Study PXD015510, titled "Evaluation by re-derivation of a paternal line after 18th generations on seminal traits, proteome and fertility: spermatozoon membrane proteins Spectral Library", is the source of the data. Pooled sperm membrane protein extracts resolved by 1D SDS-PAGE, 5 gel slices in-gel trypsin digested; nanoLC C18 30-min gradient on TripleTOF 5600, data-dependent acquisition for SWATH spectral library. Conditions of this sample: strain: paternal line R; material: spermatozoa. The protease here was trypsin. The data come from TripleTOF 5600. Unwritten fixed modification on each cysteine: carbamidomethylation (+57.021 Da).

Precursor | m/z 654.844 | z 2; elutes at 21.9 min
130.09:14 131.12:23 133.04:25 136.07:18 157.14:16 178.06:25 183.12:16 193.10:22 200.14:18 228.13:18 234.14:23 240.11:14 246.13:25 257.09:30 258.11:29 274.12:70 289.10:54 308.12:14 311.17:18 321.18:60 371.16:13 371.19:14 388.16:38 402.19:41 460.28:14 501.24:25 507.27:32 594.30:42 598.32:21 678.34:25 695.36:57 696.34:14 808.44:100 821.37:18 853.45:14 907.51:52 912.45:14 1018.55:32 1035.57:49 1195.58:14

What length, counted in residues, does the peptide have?
12 amino acid residues.

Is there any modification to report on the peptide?
No modifications to list.

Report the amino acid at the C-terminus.
K, lysine.

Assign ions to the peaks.
234.14: y2, 321.18: y3, 507.27: y5, 594.30: y6, 695.36: y7, 808.44: y8, 907.51: y9, 1035.57: y10, 1195.58: y11, 274.12: b2, 501.24: b4, 130.09: y1-17, 1018.55: y10-17, 200.14: internal QV-28, 228.13: internal QV, 289.10: internal CQ, 388.16: internal CQV, 133.04: imm. C(cam)

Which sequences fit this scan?
ICQVLTSSVSSK
Confidence: confident